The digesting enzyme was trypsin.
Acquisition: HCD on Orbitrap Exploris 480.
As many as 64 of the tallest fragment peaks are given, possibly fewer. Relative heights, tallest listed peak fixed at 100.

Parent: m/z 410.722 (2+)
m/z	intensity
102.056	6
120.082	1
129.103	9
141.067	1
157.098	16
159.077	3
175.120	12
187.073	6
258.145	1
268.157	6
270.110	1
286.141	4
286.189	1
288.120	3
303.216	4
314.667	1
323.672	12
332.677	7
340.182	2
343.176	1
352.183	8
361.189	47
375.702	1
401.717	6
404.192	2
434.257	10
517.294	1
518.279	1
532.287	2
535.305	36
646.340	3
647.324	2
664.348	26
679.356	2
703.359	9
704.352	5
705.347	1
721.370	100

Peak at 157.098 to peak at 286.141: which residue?
The residue matching the gap of 129.043 is glutamate (E), residue mass 129.043.

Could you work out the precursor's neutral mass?
819.429 Da. Working: subtract the proton mass 1.00728 from the m/z, then multiply by 2.

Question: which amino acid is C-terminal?
Arginine (R)

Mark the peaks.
{"102.056": "imm E", "129.103": "a2", "157.098": "b2", "159.077": "int. GE-28", "175.120": "y1", "187.073": "int. GE", "258.145": "a3", "268.157": "y4^2", "270.110": "int. GET-18", "286.141": "b3", "286.189": "y2-17", "288.120": "int. GET", "303.216": "y2", "323.672": "y5-18^2", "332.677": "y5^2", "352.183": "y6-18^2", "361.189": "y6^2", "401.717": "parent-18^2", "434.257": "y3", "517.294": "y4-18", "518.279": "y4-17", "535.305": "y4", "646.340": "y5-18", "647.324": "y5-17", "664.348": "y5", "703.359": "y6-18", "721.370": "y6"}

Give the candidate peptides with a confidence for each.
1) VGETMKR (confidence 99%)

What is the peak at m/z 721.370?
The peak at m/z 721.370 is y6: the last 6 residues (GETMKR), charge 1+.

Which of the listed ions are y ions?
y1, y2, y3, y4, y5 and y6.

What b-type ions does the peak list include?
b2 and b3.